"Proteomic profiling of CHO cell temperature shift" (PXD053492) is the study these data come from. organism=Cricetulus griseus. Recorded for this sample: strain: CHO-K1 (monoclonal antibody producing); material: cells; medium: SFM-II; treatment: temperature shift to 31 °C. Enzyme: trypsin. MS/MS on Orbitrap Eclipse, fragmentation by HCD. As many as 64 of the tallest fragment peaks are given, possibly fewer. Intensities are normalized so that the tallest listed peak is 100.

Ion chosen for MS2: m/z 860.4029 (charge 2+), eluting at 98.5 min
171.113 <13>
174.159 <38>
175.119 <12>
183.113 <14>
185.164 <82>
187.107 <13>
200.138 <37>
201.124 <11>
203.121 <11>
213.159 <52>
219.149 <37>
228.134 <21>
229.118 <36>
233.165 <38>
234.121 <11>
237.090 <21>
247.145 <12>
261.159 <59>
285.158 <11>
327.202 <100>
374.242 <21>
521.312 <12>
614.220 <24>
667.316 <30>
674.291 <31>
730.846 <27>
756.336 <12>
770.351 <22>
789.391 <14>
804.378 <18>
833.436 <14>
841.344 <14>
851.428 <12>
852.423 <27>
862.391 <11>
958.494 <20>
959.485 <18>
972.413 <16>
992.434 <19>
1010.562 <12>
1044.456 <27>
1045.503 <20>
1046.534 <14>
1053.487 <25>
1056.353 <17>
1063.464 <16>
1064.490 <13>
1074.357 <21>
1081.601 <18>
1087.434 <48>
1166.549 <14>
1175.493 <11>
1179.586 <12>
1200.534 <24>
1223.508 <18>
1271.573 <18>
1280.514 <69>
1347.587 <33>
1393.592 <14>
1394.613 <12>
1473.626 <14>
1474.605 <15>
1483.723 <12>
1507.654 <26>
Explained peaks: 237.090 [y2 +MS]; 667.316 [y6]; 804.378 [y7 +H]; 992.434 [y9 +MG]; 1063.464 [y10 +A]; 1223.508 [y11 +C[+57.0215]]; 1280.514 [y12 +G]; 1393.592 [y13 +L]; 1507.654 [y14 +N]; 213.159 [b2 +LV]; 327.202 [b3 +N]; 1053.487 [b10]; 1483.723 [b14]; 185.164 [a2]; 285.158 [int. NLG]
Top candidate: LVNLGC[+57.0215]AMGHPSFVMS
Assignment confidence: 99%
Next best: -
Modified residues: carbamidomethylation on C6 | Elemental formula: C74H118N20O21S3 | Mass error: -1.7 ppm | Intensity explained: 34% | Bond coverage: 9 of 15 | From protein: Adenosylhomocysteinase (Ahcy, G3HAN8)